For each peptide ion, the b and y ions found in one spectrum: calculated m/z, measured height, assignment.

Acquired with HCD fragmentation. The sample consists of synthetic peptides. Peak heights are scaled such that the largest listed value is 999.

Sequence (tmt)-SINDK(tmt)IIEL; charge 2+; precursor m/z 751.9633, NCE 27
mz 317.202 abund 70 (b1); mz 374.229 abund 10 (y3); mz 430.286 abund 70 (b2); mz 508.811 abund 90 (b5^2); mz 544.329 abund 20 (b3); mz 565.353 abund 400 (b6^2); mz 621.895 abund 909 (b7^2); mz 659.356 abund 390 (b4);
mz 686.416 abund 999 (b8^2); mz 844.570 abund 280 (y5); mz 959.597 abund 20 (y6); mz 1016.614 abund 10 (b5); mz 1073.640 abund 50 (y7); mz 1129.698 abund 20 (b6); mz 1186.724 abund 30 (y8)

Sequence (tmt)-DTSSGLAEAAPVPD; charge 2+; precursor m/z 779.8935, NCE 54
mz 231.098 abund 829 (y2); mz 330.166 abund 50 (y3); mz 345.197 abund 320 (b1); mz 446.245 abund 210 (b2); mz 533.277 abund 170 (b3); mz 620.309 abund 210 (b4); mz 677.330 abund 999 (b5); mz 790.414 abund 430 (b6);
mz 861.452 abund 210 (b7); mz 990.494 abund 80 (b8); mz 1061.531 abund 20 (b9)

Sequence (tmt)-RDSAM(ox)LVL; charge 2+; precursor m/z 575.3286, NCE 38
mz 132.102 abund 110 (y1); mz 231.170 abund 210 (y2); mz 330.187 abund 110 (b4^2); mz 344.254 abund 30 (y3); mz 386.271 abund 40 (b1); mz 403.705 abund 999 (b5^2); mz 460.247 abund 659 (b6^2); mz 501.298 abund 90 (b2);
mz 509.781 abund 340 (b7^2); mz 588.330 abund 20 (b3); mz 659.367 abund 80 (b4); mz 806.403 abund 190 (b5); mz 919.487 abund 170 (b6)

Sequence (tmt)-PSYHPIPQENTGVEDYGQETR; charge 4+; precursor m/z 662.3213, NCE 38
mz 175.119 abund 200 (y1); mz 267.138 abund 20 (y4^2); mz 276.167 abund 390 (y2); mz 357.692 abund 200 (b4^2); mz 377.180 abund 40 (y6^2); mz 405.209 abund 200 (y3); mz 406.219 abund 240 (b5^2); mz 414.255 abund 20 (b2);
mz 462.761 abund 669 (b6^2); mz 511.287 abund 70 (b7^2); mz 533.268 abund 190 (y4); mz 575.316 abund 330 (b8^2); mz 577.318 abund 60 (b3); mz 590.289 abund 999 (y5); mz 639.838 abund 280 (b9^2); mz 696.859 abund 210 (b10^2);
mz 714.377 abund 470 (b4); mz 747.383 abund 50 (b11^2); mz 753.353 abund 699 (y6); mz 775.894 abund 330 (b12^2); mz 811.430 abund 130 (b5); mz 825.428 abund 60 (b13^2); mz 868.380 abund 470 (y7); mz 924.514 abund 799 (b6);
mz 947.463 abund 70 (b15^2); mz 997.422 abund 529 (y8); mz 1096.491 abund 100 (y9); mz 1153.512 abund 100 (y10)

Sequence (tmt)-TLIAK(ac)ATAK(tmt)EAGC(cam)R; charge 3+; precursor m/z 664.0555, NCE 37
mz 175.119 abund 799 (y1); mz 331.218 abund 829 (b1); mz 335.150 abund 70 (y2); mz 392.171 abund 150 (y3); mz 399.768 abund 210 (b5^2); mz 435.287 abund 60 (b6^2); mz 444.302 abund 999 (b2); mz 463.208 abund 819 (y4);
mz 475.258 abund 70 (y6^2); mz 510.777 abund 170 (y7^2); mz 557.386 abund 769 (b3); mz 561.300 abund 240 (y8^2); mz 592.251 abund 220 (y5); mz 596.819 abund 230 (y9^2); mz 628.423 abund 609 (b4); mz 681.872 abund 230 (y10^2);
mz 699.958 abund 270 (b9^2); mz 717.390 abund 579 (y11^2); mz 764.479 abund 370 (b10^2); mz 773.932 abund 490 (y12^2); mz 798.529 abund 460 (b5); mz 799.998 abund 140 (b11^2); mz 828.508 abund 150 (b12^2); mz 830.474 abund 400 (y13^2);
mz 869.566 abund 200 (b6); mz 908.524 abund 749 (b13^2); mz 949.509 abund 130 (y6); mz 970.613 abund 70 (b7); mz 1020.546 abund 90 (y7); mz 1121.594 abund 190 (y8); mz 1192.631 abund 240 (y9); mz 1362.736 abund 90 (y10);
mz 1433.773 abund 150 (y11)

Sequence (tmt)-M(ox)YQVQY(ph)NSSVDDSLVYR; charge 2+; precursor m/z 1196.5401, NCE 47
mz 175.119 abund 879 (y1); mz 338.182 abund 330 (y2); mz 377.206 abund 180 (b1); mz 437.251 abund 140 (y3); mz 540.269 abund 40 (b2); mz 550.335 abund 110 (y4); mz 637.367 abund 999 (y5); mz 668.328 abund 110 (b3);
mz 752.394 abund 430 (y6); mz 767.396 abund 50 (b4); mz 867.421 abund 50 (y7); mz 895.455 abund 20 (b5); mz 966.489 abund 40 (y8); mz 1053.521 abund 30 (y9); mz 1140.553 abund 30 (y10); mz 1254.596 abund 20 (y11)

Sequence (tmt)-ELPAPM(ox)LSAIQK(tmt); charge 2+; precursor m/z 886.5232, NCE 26
mz 359.213 abund 320 (b1); mz 376.276 abund 140 (y1); mz 472.297 abund 999 (b2); mz 504.334 abund 170 (y2); mz 566.833 abund 130 (y8^2); mz 569.350 abund 60 (b3); mz 602.352 abund 20 (y9^2); mz 617.418 abund 70 (y3);
mz 640.387 abund 420 (b4); mz 650.878 abund 160 (y10^2); mz 688.456 abund 60 (y4); mz 707.420 abund 200 (y11^2); mz 775.488 abund 100 (y5); mz 884.475 abund 30 (b6); mz 888.572 abund 50 (y6); mz 997.559 abund 40 (b7);
mz 1084.591 abund 30 (b8); mz 1132.660 abund 280 (y8); mz 1155.628 abund 30 (b9); mz 1203.697 abund 40 (y9); mz 1268.712 abund 60 (b10); mz 1300.750 abund 619 (y10); mz 1396.771 abund 50 (b11); mz 1413.834 abund 100 (y11)

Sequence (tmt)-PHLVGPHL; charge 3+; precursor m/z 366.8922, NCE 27
mz 132.102 abund 60 (y1); mz 232.645 abund 450 (b2^2); mz 269.161 abund 180 (y2); mz 289.187 abund 250 (b3^2); mz 327.223 abund 20 (b1); mz 338.721 abund 40 (b4^2); mz 366.214 abund 130 (y3); mz 367.232 abund 589 (b5^2);
mz 415.758 abund 70 (b6^2); mz 423.235 abund 310 (y4); mz 464.282 abund 999 (b2); mz 484.287 abund 50 (b7^2); mz 522.303 abund 350 (y5); mz 577.366 abund 100 (b3); mz 635.388 abund 90 (y6); mz 676.434 abund 30 (b4);
mz 733.456 abund 100 (b5)

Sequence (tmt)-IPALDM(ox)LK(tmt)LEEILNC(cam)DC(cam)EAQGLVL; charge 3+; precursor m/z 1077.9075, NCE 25
mz 231.170 abund 160 (y2); mz 343.254 abund 240 (b1); mz 344.254 abund 40 (y3); mz 401.276 abund 40 (y4); mz 529.334 abund 80 (y5); mz 678.920 abund 280 (b8^2); mz 735.462 abund 160 (b9^2); mz 739.455 abund 80 (b5);
mz 799.983 abund 280 (b10^2); mz 864.505 abund 280 (b11^2); mz 921.047 abund 719 (b12^2); mz 977.589 abund 999 (b13^2); mz 1034.610 abund 399 (b14^2); mz 1114.625 abund 160 (b15^2); mz 1172.139 abund 160 (b16^2); mz 1173.616 abund 160 (y18^2);
mz 1252.154 abund 80 (b17^2); mz 1316.675 abund 160 (b18^2); mz 1352.194 abund 120 (b19^2)

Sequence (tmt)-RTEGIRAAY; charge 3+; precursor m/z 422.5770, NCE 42
mz 182.081 abund 999 (y1); mz 193.639 abund 196 (b1^2); mz 244.163 abund 36 (b2^2); mz 253.118 abund 161 (y2); mz 308.684 abund 285 (b3^2); mz 337.195 abund 696 (b4^2); mz 386.271 abund 71 (b1); mz 393.737 abund 428 (b5^2);
mz 480.257 abund 232 (y4); mz 593.341 abund 161 (y5); mz 616.362 abund 268 (b3); mz 650.362 abund 696 (y6); mz 673.383 abund 268 (b4); mz 779.405 abund 268 (y7); mz 786.467 abund 339 (b5); mz 880.452 abund 303 (y8)

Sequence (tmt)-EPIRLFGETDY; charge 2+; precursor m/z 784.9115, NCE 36
mz 182.081 abund 110 (y1); mz 297.108 abund 100 (y2); mz 359.213 abund 599 (b1); mz 398.156 abund 30 (y3); mz 419.771 abund 30 (b5^2); mz 456.266 abund 60 (b2); mz 493.305 abund 40 (b6^2); mz 521.816 abund 40 (b7^2);
mz 569.350 abund 140 (b3); mz 586.337 abund 270 (b8^2); mz 636.861 abund 100 (b9^2); mz 694.375 abund 999 (b10^2); mz 725.451 abund 40 (b4); mz 731.288 abund 20 (y6); mz 838.535 abund 20 (b5); mz 1000.473 abund 40 (y8);
mz 1042.625 abund 20 (b7); mz 1113.557 abund 20 (y9); mz 1171.667 abund 60 (b8); mz 1210.610 abund 749 (y10); mz 1387.742 abund 30 (b10)